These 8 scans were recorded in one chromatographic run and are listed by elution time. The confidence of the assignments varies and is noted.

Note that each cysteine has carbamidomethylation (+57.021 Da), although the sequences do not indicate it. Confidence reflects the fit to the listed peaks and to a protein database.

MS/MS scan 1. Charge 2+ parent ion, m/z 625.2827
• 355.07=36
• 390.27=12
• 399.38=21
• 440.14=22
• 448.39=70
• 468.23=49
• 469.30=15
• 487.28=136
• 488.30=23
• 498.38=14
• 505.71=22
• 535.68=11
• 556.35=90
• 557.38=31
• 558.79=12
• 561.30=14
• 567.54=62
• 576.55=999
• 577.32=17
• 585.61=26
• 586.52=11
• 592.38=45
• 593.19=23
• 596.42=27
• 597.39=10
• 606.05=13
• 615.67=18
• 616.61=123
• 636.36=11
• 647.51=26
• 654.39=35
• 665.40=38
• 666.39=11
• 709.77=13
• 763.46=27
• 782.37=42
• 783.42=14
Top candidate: [Gln->pyro-Glu]-QQDLKS[Phospho]PSQR (firm, 98%)
Share of listed intensity explained: 83%
Source protein: Catenin alpha-3 (Ctnna3, Q65CL1)
Organism: Mus musculus
Annotated peaks: 355.07 b3, 399.38 y7-H3PO4++, 440.14 a4, 448.39 y7++, 468.23 b4, 487.28 y4, 488.30 y4 iso1, 556.35 y5-H3PO4, 557.38 y5-H3PO4 iso1, 576.55 prec-H3PO4++, 596.42 b5, 597.39 b5 iso1, 616.61 prec-H2O++, 654.39 y5, 665.40 b6-H3PO4, 666.39 b6-H3PO4 iso1, 763.46 b6, 782.37 y6, 783.42 y6 iso1

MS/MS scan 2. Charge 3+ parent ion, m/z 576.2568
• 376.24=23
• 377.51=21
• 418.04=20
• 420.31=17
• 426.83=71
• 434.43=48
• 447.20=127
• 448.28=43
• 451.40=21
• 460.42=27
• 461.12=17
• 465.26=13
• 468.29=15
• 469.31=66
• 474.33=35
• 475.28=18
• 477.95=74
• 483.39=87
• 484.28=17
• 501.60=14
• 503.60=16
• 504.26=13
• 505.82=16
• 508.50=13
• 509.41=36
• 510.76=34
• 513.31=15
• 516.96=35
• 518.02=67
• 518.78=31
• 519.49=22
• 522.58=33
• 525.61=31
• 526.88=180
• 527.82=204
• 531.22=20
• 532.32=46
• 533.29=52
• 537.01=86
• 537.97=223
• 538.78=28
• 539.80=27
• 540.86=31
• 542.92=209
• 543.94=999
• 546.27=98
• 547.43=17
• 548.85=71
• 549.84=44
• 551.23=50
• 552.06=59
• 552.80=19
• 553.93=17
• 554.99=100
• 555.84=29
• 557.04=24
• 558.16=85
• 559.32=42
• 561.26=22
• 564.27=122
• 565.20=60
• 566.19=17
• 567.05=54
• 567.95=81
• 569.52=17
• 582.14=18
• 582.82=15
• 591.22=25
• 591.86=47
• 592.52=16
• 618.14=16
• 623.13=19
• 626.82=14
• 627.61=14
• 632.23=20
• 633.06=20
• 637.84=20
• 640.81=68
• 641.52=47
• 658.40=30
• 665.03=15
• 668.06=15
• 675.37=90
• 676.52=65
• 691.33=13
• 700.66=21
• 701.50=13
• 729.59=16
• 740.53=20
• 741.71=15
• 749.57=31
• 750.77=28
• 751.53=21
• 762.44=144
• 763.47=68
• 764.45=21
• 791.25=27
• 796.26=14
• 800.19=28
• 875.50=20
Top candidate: KTGS[Phospho]HNM[Oxidation]LSEVANSR (fair, 80%) or KT[Phospho]GSHNM[Oxidation]LSEVANSR (speculative, 20%)
Same sequence; the site is what is uncertain.
Source protein: Protein phosphatase 1 regulatory subunit 12B (Ppp1r12b, Q8BG95)
Organism: Mus musculus
Annotated peaks (first sequence): 376.24 y3, 447.20 y4, 448.28 y4 iso1, 483.39 b8++, 526.88 b9++, 543.94 prec-H3PO4+++, 546.27 y5, 547.43 y5 iso1, 675.37 y6, 762.44 y7, 763.47 y7 iso1, 875.50 y8

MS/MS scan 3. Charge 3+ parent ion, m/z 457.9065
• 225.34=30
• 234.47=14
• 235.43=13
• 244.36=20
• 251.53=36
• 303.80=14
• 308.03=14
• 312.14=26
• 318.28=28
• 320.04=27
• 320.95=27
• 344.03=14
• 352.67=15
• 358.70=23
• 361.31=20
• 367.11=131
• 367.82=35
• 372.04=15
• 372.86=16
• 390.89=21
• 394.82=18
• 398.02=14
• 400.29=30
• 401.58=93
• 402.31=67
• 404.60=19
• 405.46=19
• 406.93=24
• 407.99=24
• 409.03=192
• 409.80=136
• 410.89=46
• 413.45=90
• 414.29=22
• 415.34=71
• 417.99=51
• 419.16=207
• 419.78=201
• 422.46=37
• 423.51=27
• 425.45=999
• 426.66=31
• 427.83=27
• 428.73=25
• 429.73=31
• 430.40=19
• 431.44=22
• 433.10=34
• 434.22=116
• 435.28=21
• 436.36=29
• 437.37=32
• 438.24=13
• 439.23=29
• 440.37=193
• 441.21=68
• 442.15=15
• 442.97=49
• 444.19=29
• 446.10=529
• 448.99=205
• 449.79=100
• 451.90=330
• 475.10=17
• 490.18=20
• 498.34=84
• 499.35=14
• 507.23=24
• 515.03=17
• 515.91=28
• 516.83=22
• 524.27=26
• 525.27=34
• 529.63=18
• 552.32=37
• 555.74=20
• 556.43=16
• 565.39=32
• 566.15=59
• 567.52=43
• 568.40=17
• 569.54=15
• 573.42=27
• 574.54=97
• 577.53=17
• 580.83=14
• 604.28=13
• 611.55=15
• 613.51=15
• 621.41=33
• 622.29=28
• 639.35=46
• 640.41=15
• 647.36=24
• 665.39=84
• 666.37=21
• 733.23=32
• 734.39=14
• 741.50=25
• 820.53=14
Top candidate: SHTLLSPS[Phospho]PKPK (firm, 98%)
Share of listed intensity explained: 23%
Source protein: Potassium voltage-gated channel subfamily KQT member 1 (Kcnq1, P97414)
Organism: Mus musculus
Annotated peaks: 367.11 y6++, 425.45 prec-H3PO4+++, 439.23 b4, 515.91 b10-H3PO4++, 552.32 b5, 574.54 y10++, 639.35 b6, 640.41 b6 iso1

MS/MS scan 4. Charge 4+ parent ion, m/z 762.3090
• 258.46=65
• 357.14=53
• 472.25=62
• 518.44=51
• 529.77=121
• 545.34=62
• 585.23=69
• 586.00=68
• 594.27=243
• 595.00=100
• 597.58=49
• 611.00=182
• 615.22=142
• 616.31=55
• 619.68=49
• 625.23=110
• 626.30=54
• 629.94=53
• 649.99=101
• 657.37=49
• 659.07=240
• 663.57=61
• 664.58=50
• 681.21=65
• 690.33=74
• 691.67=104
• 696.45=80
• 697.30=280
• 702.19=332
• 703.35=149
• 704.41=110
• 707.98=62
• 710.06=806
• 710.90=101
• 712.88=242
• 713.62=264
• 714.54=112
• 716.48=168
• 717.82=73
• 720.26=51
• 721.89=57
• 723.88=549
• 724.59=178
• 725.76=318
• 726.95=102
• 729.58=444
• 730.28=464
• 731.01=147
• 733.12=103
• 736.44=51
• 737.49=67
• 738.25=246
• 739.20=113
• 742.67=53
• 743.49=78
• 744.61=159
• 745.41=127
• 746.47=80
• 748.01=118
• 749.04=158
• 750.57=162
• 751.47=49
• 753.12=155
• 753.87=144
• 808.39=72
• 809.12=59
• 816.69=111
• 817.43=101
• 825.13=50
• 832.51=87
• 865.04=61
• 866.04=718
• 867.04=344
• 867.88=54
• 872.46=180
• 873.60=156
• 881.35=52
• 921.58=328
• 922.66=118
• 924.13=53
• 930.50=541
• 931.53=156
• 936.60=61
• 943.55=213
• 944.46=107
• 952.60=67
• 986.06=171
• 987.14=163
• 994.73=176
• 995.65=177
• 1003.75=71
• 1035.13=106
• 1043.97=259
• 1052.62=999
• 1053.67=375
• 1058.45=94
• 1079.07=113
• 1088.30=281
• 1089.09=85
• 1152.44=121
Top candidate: KVEEEQEADEEDVSEEEAEDREGAS[Phospho]K (tentative, 60%) or KVEEEQEADEEDVS[Phospho]EEEAEDREGASK (speculative, 35%)
Same sequence; the site is what is uncertain.
Source protein: Thioredoxin-related transmembrane protein 1 (Tmx1, Q8VBT0)
Organism: Mus musculus
Annotated peaks (first sequence): 357.14 b3, 529.77 b9++, 594.27 b10++, 615.22 b5, 616.31 b5 iso1, 659.07 b11++, 702.19 y18+++, 710.06 y13-H3PO4++, 716.48 b12++, 725.76 y19+++, 738.25 prec-H3PO4++++, 743.49 b6, 808.39 y14++, 866.04 y15++, 872.46 b7, 881.35 y16-H3PO4++, 930.50 y16++, 943.55 b8, 1052.62 y18++, 1058.45 b9, 1088.30 y19++, 1152.44 y20++

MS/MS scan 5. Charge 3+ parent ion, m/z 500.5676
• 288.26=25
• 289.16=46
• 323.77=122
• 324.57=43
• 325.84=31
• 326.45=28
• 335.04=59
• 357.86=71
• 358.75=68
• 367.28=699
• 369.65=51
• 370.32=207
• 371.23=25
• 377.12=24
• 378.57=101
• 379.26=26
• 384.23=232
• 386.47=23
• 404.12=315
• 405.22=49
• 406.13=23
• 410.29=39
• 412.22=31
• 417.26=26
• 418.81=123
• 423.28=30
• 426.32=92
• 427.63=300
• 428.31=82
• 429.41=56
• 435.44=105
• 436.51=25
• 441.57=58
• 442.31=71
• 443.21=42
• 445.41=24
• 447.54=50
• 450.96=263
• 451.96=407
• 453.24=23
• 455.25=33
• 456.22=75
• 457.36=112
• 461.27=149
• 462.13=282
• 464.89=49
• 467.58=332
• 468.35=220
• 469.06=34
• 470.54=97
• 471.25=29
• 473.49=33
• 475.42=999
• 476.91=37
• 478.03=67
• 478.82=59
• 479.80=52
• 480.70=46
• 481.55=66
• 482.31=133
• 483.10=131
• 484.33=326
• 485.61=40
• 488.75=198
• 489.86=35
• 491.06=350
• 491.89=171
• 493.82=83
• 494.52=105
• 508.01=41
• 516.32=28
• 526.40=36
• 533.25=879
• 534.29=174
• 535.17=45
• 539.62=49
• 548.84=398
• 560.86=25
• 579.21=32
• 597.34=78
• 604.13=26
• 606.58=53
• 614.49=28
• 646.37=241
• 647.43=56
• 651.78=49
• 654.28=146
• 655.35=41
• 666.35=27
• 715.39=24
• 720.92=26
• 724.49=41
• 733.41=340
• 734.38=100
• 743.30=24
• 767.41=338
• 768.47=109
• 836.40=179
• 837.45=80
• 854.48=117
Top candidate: RSS[Phospho]VSGISLEDNR (fair, 70%) or RSSVS[Phospho]GISLEDNR (speculative, 20%) or RS[Phospho]SVSGISLEDNR (speculative, 10%)
Same sequence; the site is what is uncertain.
Source protein: PDZ and LIM domain protein 4 (Pdlim4, P70271)
Organism: Mus musculus
Annotated peaks (first sequence): 289.16 y2, 323.77 y5++, 367.28 y6++, 384.23 b7++, 404.12 y3, 405.22 y3 iso1, 412.22 b4-H3PO4, 418.81 b8-H2O++, 427.63 b8++, 435.44 b9-H3PO4++, 467.58 prec-H3PO4+++, 475.42 b9-H2O++, 484.33 b9++, 533.25 y4, 534.29 y4 iso1, 548.84 b10++, 646.37 y5, 647.43 y5 iso1, 654.28 b6, 655.35 b6 iso1, 733.41 y6, 734.38 y6 iso1, 767.41 b7, 768.47 b7 iso1, 836.40 b8-H2O, 837.45 b8-H2O iso1, 854.48 b8

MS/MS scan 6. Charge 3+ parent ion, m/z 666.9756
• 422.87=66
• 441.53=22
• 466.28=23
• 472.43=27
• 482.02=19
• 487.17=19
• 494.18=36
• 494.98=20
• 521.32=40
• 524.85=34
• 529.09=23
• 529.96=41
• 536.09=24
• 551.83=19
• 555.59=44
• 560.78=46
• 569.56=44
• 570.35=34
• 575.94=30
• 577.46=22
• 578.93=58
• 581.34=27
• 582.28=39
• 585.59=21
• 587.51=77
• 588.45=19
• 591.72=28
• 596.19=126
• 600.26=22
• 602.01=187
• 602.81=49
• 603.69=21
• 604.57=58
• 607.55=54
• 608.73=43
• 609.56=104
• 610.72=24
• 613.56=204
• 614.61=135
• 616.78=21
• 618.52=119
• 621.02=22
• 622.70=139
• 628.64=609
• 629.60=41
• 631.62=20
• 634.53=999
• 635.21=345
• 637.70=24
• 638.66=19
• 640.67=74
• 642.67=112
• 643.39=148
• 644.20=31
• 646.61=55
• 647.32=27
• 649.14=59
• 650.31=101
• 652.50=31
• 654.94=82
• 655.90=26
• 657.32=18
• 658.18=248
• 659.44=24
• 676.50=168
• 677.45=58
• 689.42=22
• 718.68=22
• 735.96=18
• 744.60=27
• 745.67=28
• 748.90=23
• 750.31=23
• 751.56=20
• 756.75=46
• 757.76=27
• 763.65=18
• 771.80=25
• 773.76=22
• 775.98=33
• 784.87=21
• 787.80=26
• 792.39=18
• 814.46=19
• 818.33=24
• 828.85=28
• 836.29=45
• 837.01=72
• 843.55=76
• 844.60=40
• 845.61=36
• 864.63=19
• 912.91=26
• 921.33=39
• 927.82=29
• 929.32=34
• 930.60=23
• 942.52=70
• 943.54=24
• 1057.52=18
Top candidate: ASSGKS[Phospho]SPFKVS[Phospho]PLSFGR (tentative, 45%) or ASSGKSS[Phospho]PFKVS[Phospho]PLSFGR (speculative, 25%) or ASS[Phospho]GKSSPFKVS[Phospho]PLSFGR (speculative, 15%) or AS[Phospho]SGKSSPFKVS[Phospho]PLSFGR (speculative, 10%)
Same sequence; the site is what is uncertain.
Source protein: Caveolae-associated protein 2 (Cavin2, Q63918)
Organism: Mus musculus
Annotated peaks (first sequence): 466.28 y4, 609.56 y10++, 613.56 b12-H3PO4++, 634.53 prec-H3PO4+++, 643.39 y17+++, 658.18 y11++, 676.50 y6, 677.45 y6 iso1, 843.55 y7, 942.52 y8, 943.54 y8 iso1, 1057.52 b10

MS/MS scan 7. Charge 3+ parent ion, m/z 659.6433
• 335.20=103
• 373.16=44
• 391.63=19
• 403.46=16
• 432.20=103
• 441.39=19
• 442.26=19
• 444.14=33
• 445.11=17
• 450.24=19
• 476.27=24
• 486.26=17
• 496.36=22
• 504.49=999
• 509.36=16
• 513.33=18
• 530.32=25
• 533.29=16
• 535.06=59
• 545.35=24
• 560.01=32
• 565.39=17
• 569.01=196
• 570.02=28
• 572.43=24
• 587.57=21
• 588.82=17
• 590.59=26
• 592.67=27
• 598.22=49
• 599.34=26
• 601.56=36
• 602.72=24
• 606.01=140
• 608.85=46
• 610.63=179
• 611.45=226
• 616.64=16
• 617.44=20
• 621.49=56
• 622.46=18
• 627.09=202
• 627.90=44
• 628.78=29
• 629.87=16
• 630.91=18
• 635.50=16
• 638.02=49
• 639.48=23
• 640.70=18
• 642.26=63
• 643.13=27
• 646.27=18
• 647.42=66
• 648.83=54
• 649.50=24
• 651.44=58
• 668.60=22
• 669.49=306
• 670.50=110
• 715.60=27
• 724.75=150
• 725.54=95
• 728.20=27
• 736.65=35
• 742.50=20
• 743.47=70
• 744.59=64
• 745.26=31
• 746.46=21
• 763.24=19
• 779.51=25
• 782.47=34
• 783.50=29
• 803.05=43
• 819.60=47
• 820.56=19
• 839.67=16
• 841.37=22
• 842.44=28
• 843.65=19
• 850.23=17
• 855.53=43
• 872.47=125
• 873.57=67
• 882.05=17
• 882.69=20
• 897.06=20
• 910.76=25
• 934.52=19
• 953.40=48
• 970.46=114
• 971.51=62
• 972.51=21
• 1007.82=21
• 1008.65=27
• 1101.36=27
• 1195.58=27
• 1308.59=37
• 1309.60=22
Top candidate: S[Phospho]QSFPDVEPQLPQAPTR (fair, 80%) or SQS[Phospho]FPDVEPQLPQAPTR (speculative, 20%)
Same sequence; the site is what is uncertain.
Source protein: Tensin-1 (Tns1, E9Q0S6)
Organism: Mus musculus
Annotated peaks (first sequence): 335.20 y6++, 373.16 y3, 432.20 b4-H3PO4, 504.49 y9++, 530.32 b4, 569.01 y10++, 572.43 y5, 606.01 b11-H3PO4++, 651.44 y6-H2O, 669.49 y6, 670.50 y6 iso1, 724.75 y13++, 743.47 b7-H3PO4, 782.47 y7, 841.37 b7, 872.47 b8-H3PO4, 873.57 b8-H3PO4 iso1, 970.46 b8, 971.51 b8 iso1, 1195.58 b10, 1308.59 b11, 1309.60 b11 iso1

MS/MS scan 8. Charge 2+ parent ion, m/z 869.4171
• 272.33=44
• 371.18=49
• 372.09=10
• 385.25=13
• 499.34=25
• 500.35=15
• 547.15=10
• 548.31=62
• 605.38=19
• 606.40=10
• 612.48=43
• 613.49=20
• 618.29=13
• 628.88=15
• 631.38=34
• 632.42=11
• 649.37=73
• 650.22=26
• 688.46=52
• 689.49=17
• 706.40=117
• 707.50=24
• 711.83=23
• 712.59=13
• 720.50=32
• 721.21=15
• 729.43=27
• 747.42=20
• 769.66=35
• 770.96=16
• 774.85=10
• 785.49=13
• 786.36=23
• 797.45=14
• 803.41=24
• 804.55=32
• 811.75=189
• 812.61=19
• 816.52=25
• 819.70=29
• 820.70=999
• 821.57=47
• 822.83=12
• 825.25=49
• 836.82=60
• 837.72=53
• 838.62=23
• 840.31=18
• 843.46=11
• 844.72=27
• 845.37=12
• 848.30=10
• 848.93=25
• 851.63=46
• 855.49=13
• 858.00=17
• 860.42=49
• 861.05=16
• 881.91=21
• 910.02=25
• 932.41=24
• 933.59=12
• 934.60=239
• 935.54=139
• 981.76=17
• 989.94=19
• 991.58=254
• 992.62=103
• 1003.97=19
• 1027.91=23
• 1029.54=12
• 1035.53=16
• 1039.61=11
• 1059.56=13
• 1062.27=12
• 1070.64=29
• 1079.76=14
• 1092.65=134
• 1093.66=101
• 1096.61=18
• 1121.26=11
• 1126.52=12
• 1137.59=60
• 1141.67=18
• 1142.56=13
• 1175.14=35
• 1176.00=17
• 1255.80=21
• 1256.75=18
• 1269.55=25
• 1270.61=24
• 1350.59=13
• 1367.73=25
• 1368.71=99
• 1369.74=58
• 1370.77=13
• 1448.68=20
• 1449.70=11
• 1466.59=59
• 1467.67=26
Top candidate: SLS[Phospho]DYTGPPQLQVPR (fair, 65%) or S[Phospho]LSDYTGPPQLQVPR (speculative, 35%)
Same sequence; the site is what is uncertain.
Source protein: Supervillin (Svil, Q8K4L3)
Organism: Mus musculus
Annotated peaks (first sequence): 272.33 y2, 371.18 y3, 372.09 y3 iso1, 385.25 b4-H3PO4, 499.34 y4, 548.31 b5-H3PO4, 612.48 y5, 613.49 y5 iso1, 649.37 b6-H3PO4, 650.22 b6-H3PO4 iso1, 706.40 b7-H3PO4, 707.50 b7-H3PO4 iso1, 720.50 y13-H3PO4++, 729.43 b6-H2O, 786.36 b7-H2O, 803.41 b8-H3PO4, 820.70 prec-H3PO4++, 860.42 prec-H2O++, 934.60 y8, 935.54 y8 iso1, 991.58 y9, 992.62 y9 iso1, 1092.65 y10, 1093.66 y10 iso1, 1141.67 b11-H3PO4, 1142.56 b11-H3PO4 iso1, 1255.80 y11, 1256.75 y11 iso1, 1269.55 b12-H3PO4, 1270.61 b12-H3PO4 iso1, 1367.73 b12, 1368.71 b13-H3PO4, 1369.74 b13-H3PO4 iso1, 1466.59 b13, 1467.67 b13 iso1

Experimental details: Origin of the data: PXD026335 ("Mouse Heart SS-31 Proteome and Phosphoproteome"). Origin (species): Mus musculus. The sample: material: heart; extract: phosphopeptide enrichment (Fe-IMAC); method: LTQ Orbitrap Velos, CID ion trap MS/MS. Protease used: trypsin. Precursors were fragmented using CID. Fragments were measured at unit resolution, so match them within 0.5 m/z.